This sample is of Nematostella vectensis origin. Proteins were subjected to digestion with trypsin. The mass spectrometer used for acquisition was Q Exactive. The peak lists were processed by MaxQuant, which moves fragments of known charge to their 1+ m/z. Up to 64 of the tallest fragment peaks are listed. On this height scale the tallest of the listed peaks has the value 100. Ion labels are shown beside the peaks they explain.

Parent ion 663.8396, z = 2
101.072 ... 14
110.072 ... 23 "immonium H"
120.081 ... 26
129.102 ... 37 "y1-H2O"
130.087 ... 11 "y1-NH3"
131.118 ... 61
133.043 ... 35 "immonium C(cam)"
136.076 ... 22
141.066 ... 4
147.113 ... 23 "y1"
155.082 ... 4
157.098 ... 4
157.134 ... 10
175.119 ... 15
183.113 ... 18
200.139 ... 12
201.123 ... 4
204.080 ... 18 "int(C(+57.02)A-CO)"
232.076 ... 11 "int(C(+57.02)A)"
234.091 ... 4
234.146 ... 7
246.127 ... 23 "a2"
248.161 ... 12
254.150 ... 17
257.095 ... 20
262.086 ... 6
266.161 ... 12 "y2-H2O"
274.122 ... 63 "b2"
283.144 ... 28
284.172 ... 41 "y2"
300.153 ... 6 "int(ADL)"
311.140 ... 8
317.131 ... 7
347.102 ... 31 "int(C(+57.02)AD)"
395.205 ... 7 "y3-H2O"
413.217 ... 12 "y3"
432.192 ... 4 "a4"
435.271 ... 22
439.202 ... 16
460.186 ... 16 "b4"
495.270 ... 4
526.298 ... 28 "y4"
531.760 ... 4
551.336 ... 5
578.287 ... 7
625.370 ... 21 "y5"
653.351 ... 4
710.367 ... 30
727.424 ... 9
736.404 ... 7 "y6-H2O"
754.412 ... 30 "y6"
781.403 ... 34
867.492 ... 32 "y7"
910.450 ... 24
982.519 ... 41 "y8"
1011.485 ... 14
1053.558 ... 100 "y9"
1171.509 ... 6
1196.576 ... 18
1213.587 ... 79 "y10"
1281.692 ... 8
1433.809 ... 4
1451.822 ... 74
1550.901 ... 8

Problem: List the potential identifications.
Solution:
1. IC(+57.02)ADLEVLEHK | very high, 99%

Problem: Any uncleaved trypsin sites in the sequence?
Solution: The peptide contains none.

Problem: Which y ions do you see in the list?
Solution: y1, y2, y3, y4, y5, y6, y7, y8, y9 and y10.

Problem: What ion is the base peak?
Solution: Identity of m/z 1053.558: y9 - the last 9 residues (ADLEVLEHK), charge 1+.